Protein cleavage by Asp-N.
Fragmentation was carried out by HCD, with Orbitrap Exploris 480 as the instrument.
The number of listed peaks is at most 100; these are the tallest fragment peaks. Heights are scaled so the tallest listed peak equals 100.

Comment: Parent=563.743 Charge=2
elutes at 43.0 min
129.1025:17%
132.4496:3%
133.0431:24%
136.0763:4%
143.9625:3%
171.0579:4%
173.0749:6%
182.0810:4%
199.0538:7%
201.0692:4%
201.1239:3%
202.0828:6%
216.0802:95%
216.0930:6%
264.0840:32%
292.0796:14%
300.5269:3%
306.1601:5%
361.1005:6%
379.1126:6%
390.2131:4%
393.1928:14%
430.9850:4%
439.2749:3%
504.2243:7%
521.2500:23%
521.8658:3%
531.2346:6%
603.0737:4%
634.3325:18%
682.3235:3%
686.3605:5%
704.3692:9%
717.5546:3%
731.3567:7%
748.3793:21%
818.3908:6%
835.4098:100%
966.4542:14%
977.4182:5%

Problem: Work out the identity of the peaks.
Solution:
| m/z | ion |
|---|---|
| 306.16 | y2 |
| 393.19 | y3 |
| 521.25 | y4 |
| 634.33 | y5 |
| 748.38 | y6 |
| 835.41 | y7 |
| 966.45 | y8 |
| 292.08 | b2 |
| 379.11 | b3 |
| 504.22 | y4-NH3 |
| 731.36 | y6-NH3 |
| 818.39 | y7-NH3 |
| 361.10 | b3-H2O |
| 133.04 | a1 |
| 264.08 | a2 |
| 202.08 | int(SN) |

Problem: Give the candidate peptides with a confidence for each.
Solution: C[+57.0215]MSNLQSRM
Confidence: very high, 99%

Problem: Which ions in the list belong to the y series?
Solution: y2, y3, y4, y5, y6, y7 and y8.

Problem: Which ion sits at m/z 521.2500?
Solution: The peak at m/z 521.2500 comes from y4, that is, the last 4 residues (QSRM), charge 1+.